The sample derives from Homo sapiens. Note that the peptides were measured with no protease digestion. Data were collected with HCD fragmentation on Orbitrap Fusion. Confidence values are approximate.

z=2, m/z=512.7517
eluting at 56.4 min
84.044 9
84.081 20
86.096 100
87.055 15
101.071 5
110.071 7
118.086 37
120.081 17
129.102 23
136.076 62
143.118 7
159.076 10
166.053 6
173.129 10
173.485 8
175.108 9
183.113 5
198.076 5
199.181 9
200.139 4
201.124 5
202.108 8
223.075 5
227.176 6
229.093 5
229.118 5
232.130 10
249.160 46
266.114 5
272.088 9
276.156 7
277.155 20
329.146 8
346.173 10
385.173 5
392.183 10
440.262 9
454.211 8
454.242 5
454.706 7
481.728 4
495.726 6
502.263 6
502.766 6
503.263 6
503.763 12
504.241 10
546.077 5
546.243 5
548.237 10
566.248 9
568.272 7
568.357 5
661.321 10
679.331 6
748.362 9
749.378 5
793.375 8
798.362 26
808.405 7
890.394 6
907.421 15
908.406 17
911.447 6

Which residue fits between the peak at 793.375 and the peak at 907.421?
The match is asparagine (N): gap 114.046, residue mass 114.043.

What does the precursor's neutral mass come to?
Mass (neutral) 1023.489 Da, computed as (m/z − 1.00728) × 2.

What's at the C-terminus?
That is valine (V).

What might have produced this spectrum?
- YIDSSINNV (very high)

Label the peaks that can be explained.
y1: 118.09
y2: 232.13
y3: 346.17
b2: 277.16
b3: 392.18
b5: 566.25
b6: 679.33
b7: 793.38
b8: 907.42
y3-NH3: 329.15
b5-H2O: 548.24
b6-H2O: 661.32
b8-NH3: 890.39
a2: 249.16
prec-NH3^2: 504.24
int(SI-CO): 173.13
int(SI-H2O): 183.11
int(SI): 201.12
int(NN): 229.09
int(ID): 229.12
immonium L/I: 86.10
immonium N: 87.06
immonium Y: 136.08